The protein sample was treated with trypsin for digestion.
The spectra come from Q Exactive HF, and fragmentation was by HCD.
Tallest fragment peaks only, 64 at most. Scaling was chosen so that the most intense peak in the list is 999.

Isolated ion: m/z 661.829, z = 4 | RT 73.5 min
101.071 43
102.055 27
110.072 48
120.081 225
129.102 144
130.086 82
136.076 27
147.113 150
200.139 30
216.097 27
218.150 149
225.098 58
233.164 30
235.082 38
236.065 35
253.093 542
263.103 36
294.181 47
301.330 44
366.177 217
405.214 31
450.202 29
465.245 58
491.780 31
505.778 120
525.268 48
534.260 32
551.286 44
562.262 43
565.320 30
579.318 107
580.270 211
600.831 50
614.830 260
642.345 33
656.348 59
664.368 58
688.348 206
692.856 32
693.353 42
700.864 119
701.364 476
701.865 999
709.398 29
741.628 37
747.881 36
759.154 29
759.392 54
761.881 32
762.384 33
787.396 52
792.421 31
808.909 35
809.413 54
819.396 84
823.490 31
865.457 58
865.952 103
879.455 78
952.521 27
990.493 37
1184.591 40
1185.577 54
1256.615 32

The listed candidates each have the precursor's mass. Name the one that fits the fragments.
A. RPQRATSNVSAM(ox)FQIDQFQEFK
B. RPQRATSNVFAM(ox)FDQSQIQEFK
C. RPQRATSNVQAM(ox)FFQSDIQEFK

B
Matched b and y ions: 4 for A, 12 for B and 5 for C.

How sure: confident, 99%
Annotation: y1+ +K 147.11, y2+ +F 294.18, y4+ +QE 551.29, y5+ +I 664.37, y6+ +Q 792.42, y7+ +S 879.46, b9++ 505.78, b10++ +F 579.32, b11++ +A 614.83, b12++ +M(ox) 688.35, b13++ +F 761.88, b14++ +D 819.40, y1-H2O+ 129.10, y1-NH3+ 130.09, y3-H2O+ 405.21, y4-NH3+ 534.26, y8-NH3+ 990.49, imm(Q) 101.07, imm(E) 102.06, imm(F) 120.08, b13++ isotope 762.38